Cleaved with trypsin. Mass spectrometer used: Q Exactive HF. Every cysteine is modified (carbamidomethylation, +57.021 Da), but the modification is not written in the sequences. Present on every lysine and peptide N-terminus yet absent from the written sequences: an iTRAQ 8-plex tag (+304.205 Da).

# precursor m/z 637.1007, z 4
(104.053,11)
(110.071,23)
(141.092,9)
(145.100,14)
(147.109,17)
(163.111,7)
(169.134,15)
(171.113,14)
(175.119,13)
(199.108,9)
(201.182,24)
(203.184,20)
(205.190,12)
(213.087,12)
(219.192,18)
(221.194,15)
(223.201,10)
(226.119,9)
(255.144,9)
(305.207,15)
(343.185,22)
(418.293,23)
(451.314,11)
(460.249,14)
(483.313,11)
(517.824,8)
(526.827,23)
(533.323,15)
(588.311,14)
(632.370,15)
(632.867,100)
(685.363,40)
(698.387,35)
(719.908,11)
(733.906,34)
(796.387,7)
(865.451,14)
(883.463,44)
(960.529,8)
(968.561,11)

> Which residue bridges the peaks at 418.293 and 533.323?
Peak-to-peak difference 115.030; matches aspartate (D), residue mass 115.027.

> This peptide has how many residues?
The peptide has 18 residues.

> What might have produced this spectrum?
IDKSPDMAPVPTPQSTPR, 0.99

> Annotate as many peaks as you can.
632.867 = b6++; 883.463 = y8; 685.363 = y6; 698.387 = b7++; 733.906 = b8++; 418.293 = b1; 526.827 = b4++; 343.185 = y6++; 533.323 = b2; 460.249 = y4; 588.311 = y5; 171.113 = int(PT-CO); 865.451 = y8-H2O; 175.119 = y1; 213.087 = int(PD); 483.313 = b3++; 104.053 = M immonium; 255.144 = y2-NH3; 226.119 = int(PQ); 199.108 = int(PT); 517.824 = b4-H2O++